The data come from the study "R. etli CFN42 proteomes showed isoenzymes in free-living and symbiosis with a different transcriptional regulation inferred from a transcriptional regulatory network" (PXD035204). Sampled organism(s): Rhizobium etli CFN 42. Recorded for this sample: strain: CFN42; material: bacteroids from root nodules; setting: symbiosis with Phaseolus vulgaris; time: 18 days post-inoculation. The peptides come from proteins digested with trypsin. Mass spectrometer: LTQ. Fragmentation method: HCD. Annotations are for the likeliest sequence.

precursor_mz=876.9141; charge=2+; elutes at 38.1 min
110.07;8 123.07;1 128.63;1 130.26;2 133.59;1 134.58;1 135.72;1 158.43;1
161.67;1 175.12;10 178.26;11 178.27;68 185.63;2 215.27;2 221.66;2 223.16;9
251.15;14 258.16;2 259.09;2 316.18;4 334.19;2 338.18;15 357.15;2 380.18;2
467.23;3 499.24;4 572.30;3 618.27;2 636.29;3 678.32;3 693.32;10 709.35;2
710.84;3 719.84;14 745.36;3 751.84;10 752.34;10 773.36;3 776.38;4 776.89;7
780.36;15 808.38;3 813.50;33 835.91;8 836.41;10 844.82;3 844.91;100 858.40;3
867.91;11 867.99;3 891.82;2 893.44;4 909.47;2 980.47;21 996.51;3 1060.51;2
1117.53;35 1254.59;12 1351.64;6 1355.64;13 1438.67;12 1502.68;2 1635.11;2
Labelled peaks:
- y1, 175.12
- y2, 338.18
- y3, 467.23
- y5, 693.32
- y6, 780.36
- y7, 893.44
- y8, 980.47
- y9, 1117.53
- y10, 1254.59
- y11, 1355.64
- y11++, 678.32
- y12, 1502.68
- y12++, 751.84
- y13++, 808.38
- b2, 251.15
- b4, 499.24
- b5, 636.29
- b6, 773.36
- b9, 1060.51
- y12-CH4SO, 1438.67
- y12-CH4SO++, 719.84
- y13-CH4SO++, 776.38
- b3-CH4SO, 334.19
- b3-H2O, 380.18
- b5-CH4SO, 572.30
- b6-CH4SO, 709.35
- b8-CH4SO, 909.47
- b9-CH4SO, 996.51
- b12-CH4SO, 1351.64
- a2, 223.16
- a6, 745.36
- prec-CH4SO++, 844.91
- prec-H2O++, 867.91
- imm. H, 110.07
- y12++ iso1, 752.34
- y13-CH4SO++ iso1, 776.89
Likeliest peptide: HLM[Oxidation]THHSLSPEEYR
Confidence: 0.99
Other possibilities: none
Elemental formula: C75H113N23O24S; Calculated mass: 1751.8050 Da; Error: +5.0 ppm; Matched intensity: 68%; Bond coverage: 12 of 13; Protein match: Transcriptional regulatory protein RosR (rosR, Q52741); Protein positions: 92-105